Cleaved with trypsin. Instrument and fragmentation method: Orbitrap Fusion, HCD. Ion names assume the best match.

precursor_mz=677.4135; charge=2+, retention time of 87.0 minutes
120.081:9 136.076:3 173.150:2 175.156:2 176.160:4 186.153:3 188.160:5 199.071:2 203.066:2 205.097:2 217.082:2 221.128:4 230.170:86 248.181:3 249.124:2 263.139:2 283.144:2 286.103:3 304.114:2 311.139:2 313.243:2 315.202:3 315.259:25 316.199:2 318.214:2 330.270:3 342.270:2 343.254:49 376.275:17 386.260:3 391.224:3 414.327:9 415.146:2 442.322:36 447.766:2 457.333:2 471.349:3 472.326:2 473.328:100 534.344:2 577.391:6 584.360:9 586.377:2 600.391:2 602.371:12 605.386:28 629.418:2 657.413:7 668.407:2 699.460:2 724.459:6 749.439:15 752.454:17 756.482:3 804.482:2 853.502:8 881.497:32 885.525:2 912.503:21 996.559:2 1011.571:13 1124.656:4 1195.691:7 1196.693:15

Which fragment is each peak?
376.275 → y1
473.328 → y2
602.371 → y3
749.439 → y4
912.503 → y5
1011.571 → y6
343.254 → b1
442.322 → b2
605.386 → b3
752.454 → b4
881.497 → b5
584.360 → y3-H2O
315.259 → a1
414.327 → a2
577.391 → a3
724.459 → a4
853.502 → a5
668.407 → parent-H2O^2+
263.139 → int. VY
283.144 → int. YF-CO
311.139 → int. YF
120.081 → imm. F
136.076 → imm. Y
230.170 → cleaved tag

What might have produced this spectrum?
(+229.16)-LVYFEPK(+229.16)
P(correct): 99%

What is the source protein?
pantothenate kinase (fbl, Q9NHN2), residues 126 to 132; the same sequence is also encoded elsewhere (other genes: 1).